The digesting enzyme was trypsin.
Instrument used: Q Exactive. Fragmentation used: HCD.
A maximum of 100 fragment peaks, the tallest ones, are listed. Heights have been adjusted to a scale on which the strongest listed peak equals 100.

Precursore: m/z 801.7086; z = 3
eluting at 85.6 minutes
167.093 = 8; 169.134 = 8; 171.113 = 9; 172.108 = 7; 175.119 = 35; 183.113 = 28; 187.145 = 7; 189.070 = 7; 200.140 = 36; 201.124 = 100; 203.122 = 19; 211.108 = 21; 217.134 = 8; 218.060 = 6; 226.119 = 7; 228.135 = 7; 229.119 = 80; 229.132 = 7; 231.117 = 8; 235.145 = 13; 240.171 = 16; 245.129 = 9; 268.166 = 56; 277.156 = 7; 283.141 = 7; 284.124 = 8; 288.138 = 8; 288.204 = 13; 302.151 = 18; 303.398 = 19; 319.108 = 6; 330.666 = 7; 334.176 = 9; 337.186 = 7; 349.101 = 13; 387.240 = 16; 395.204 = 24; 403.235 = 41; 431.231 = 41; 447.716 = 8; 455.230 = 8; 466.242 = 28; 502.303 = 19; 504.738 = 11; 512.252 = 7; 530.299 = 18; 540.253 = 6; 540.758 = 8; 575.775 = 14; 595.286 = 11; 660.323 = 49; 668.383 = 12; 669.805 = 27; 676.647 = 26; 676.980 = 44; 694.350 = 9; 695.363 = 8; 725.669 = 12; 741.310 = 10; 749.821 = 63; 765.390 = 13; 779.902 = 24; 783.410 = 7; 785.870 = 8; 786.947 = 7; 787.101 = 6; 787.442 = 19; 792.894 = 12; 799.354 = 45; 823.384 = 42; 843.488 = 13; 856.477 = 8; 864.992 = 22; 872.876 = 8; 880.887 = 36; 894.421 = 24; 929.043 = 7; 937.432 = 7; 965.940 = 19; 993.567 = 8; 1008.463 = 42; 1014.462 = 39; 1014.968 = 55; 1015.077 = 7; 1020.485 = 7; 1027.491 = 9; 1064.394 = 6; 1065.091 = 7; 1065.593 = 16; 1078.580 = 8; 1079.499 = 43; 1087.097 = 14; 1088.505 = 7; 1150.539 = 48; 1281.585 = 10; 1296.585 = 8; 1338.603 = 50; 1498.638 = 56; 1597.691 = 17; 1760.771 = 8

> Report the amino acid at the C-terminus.
Arginine (R).

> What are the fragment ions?
175.119 is y1 +R | 395.204 is y3 +GY | 466.242 is y4 +A | 660.323 is y5 +H(+57.02) | 330.666 is y5 2+ | 823.384 is y6 +Y | 894.421 is y7 +A | 447.716 is y7 2+ | 1008.463 is y8 +N | 504.738 is y8 2+ | 1079.499 is y9 +A | 540.253 is y9 2+ | 1150.539 is y10 +A | 575.775 is y10 2+ | 1281.585 is y11 +M | 1338.603 is y12 +G | 669.805 is y12 2+ | 1498.638 is y13 +C(+57.02) | 749.821 is y13 2+ | 1597.691 is y14 +V | 799.354 is y14 2+ | 1760.771 is y15 +Y | 880.887 is y15 2+ | 937.432 is y16 2+ +L | 965.940 is y17 2+ +G | 1014.462 is y18 2+ +P | 676.647 is y18 3+ | 725.669 is y19 3+ +F | 229.119 is b2 +EV | 741.310 is y13-NH3 2+ | 211.108 is b2-H2O | 455.230 is b4-H2O | 512.252 is b5-H2O | 201.124 is a2 | 171.113 is internal GL | 189.070 is internal GM | 217.134 is internal FP-CO | 218.060 is internal C(+57.02)G | 245.129 is internal FP | 268.166 is internal PGL | 277.156 is internal LY | 302.151 is internal FPG | 334.176 is internal GLY | 349.101 is internal C(+57.02)GM | 431.231 is internal PGLY | 530.299 is internal PGLYV | 540.758 is y9 2+ M+1 | 676.980 is y18 3+ M+1 | 1014.968 is y18 2+ M+1

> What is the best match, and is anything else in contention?
1) EVFPGLYVC(+57.02)GMAANAYH(+57.02)AGYR [strong, 90%]